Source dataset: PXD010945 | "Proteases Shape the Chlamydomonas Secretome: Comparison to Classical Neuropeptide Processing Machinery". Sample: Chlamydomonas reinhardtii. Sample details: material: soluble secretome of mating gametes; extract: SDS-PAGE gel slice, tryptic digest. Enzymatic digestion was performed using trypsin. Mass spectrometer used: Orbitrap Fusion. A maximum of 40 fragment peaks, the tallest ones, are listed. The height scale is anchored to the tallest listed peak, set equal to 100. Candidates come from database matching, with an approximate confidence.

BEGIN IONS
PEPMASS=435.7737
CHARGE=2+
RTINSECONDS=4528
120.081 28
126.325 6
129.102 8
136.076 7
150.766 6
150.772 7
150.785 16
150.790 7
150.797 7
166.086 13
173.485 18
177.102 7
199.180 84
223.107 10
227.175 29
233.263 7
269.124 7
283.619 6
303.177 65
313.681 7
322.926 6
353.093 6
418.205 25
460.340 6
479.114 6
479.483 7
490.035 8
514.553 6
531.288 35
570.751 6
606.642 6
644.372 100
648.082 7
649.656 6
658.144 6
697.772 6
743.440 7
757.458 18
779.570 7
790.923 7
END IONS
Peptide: LLLLDQR
Reliability: secure, 99%
Modified residues: none | Intensity explained: 58% | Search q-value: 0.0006 | Organism: Chlamydomonas reinhardtii
Peaks accounted for:
y5 644.372
a2 199.180
y2 303.177
y4 531.288
b2 227.175
y3 418.205
y6 757.458
y5-H2O^2+ 313.681